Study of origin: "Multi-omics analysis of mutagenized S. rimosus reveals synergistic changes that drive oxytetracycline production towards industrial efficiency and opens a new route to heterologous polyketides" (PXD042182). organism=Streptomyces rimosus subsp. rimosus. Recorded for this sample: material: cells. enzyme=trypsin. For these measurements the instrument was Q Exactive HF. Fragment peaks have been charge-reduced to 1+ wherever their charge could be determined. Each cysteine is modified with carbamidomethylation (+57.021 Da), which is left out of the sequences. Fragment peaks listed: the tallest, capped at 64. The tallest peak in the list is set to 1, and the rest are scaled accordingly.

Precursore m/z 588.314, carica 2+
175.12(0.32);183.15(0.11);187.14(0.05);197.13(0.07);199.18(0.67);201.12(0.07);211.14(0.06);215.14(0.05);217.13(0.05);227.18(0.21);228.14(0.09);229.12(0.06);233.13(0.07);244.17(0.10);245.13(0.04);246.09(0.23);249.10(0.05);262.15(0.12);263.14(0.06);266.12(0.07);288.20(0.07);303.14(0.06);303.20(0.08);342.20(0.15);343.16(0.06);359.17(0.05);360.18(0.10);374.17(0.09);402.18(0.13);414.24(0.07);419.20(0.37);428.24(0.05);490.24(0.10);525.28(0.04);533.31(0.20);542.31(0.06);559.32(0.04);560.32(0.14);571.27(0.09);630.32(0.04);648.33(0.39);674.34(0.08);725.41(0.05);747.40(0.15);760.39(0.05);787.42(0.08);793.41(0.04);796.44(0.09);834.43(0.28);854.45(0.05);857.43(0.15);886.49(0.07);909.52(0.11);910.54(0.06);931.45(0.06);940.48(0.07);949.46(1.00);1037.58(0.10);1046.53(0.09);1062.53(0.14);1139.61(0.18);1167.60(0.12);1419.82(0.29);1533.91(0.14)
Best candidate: LLDSVDSASLR (prob. 99%)
Mods: none
Matched intensity: 45%
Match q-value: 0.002
Protein match: Large ribosomal subunit protein bL19 (rplS, A0ABY3YXD9)
Location: 3-13
Peptide ends: one end was not made by the enzyme
Order not shown by the fragments: S7-S9
Peak assignments:
mz,ion
175.12,y1
288.20,y2
533.31,y5
648.33,y6
747.40,y7
834.43,y8
949.46,y9
1062.53,y10
227.18,b2
342.20,b3
630.32,y6-H2O
931.45,y9-H2O
199.18,a2
201.12,internal-SL
229.12,internal-LD